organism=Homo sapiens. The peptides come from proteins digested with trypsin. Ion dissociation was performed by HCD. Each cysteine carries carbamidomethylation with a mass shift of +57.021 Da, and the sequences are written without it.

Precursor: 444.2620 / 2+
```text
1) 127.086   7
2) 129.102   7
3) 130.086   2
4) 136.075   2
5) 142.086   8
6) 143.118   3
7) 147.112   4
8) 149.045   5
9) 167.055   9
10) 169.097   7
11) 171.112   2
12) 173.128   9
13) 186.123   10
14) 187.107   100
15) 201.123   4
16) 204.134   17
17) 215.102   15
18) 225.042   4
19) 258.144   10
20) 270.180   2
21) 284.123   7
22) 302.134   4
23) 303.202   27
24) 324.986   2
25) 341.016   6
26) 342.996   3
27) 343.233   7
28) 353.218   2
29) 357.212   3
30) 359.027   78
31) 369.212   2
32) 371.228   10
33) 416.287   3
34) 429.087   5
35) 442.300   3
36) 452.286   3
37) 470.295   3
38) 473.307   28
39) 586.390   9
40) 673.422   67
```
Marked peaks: y1 +K at 147.11; y2 +G at 204.13; y3 +V at 303.20; y4 +I at 416.29; y5 +G at 473.31; y6 +I at 586.39; y7 +S at 673.42; b2 +N(+0.98)V at 215.10; b3 +S at 302.13; y1-H2O at 129.10; y1-NH3 at 130.09; y2-H2O at 186.12; b3-H2O at 284.12; a2 at 187.11; internal IG-CO at 143.12; internal IG at 171.11; internal SI-CO at 173.13; internal SI at 201.12; internal SIG at 258.14; internal GIV at 270.18; internal VSIG at 357.21; internal SIGI at 371.23
What it could be:
1. N(+0.98)VSIGIVGK (0.99)
Modified residues: deamidation on N1 | Formula: C39H70N10O13 | Calculated mass: 886.5124 Da | Precursor error: -3.3 ppm | Matched intensity: 69% | Source protein: Proteasome subunit alpha type-1 (PSMA1, P25786) | Protein positions: 209-217 | Species: Homo sapiens | Order taken from the database: N1-V2